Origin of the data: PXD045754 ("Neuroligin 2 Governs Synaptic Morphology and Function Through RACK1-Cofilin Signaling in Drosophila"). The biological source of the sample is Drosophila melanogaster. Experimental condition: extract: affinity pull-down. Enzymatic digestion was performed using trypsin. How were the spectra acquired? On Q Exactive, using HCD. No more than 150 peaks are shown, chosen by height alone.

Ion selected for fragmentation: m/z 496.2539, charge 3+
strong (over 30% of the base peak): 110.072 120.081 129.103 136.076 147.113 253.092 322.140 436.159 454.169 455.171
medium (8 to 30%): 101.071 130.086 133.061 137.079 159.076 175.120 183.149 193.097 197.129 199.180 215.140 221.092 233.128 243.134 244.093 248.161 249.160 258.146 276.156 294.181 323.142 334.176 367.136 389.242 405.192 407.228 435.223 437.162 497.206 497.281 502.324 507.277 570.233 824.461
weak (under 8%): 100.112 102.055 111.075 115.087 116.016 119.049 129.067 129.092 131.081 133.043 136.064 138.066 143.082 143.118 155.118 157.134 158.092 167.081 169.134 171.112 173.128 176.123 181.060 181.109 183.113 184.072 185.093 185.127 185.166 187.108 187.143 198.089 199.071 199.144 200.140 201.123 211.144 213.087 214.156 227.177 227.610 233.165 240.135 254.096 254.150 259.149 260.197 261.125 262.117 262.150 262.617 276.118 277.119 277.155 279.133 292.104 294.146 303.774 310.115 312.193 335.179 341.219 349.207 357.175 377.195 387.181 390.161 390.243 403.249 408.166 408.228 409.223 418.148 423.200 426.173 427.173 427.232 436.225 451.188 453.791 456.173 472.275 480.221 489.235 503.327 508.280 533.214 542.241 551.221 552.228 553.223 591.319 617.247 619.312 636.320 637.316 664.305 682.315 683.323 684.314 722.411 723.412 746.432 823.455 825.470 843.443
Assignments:
imm(E): 102.055
imm(H): 110.072
imm(H) 13C: 111.075
y1-H2O: 129.103
y1-NH3: 130.086
int TG-CO: 131.081
imm(Y): 136.076
imm(Y) 13C: 137.079
y1: 147.113
int TG: 159.076
int SP-H2O: 167.081
int PI-CO: 183.149
b4^2+: 184.072
int SP: 185.093
int IT-CO: 187.143
int GY-CO: 193.097
int IT-H2O: 197.129
int II-CO: 199.180
int PI: 211.144
int IT: 215.140
int GY: 221.092
int II: 227.177
int IE: 243.134
int YI-CO: 249.160
b2: 253.092
b2 13C: 254.096
y2-H2O: 258.146
y2-H2O 13C: 259.149
b6^2+: 276.118
y2: 276.156
int YI: 277.155
b3-H2O: 292.104
int PIT-H2O: 294.181
b3: 310.115
int PIT: 312.193
int TGY: 322.140
int TGY 13C: 323.142
int GYI: 334.176
int GYI 13C: 335.179
b4: 367.136
y3: 389.242
y3 13C: 390.243
a5: 426.173
a5 13C: 427.173
int ITGY: 435.223
b5-H2O: 436.159
int ITGY 13C: 436.225
b5-H2O 13C: 437.162
b5: 454.169
b5 13C: 455.171
b5 13C2: 456.173
y4: 502.324
y4 13C: 503.327
b6-H2O: 533.214
b6: 551.221
b7: 664.305
y6: 722.411
y7: 823.455
Candidate: HDGGSPITGYIIEK
Estimated confidence: 99%
Mods: none; Calculated mass: 1485.7464 Da; Mass error: -4.4 ppm; Cleavages seen: 11 of 13; Taxon: Drosophila melanogaster; Neutral mass: 1485.740 Da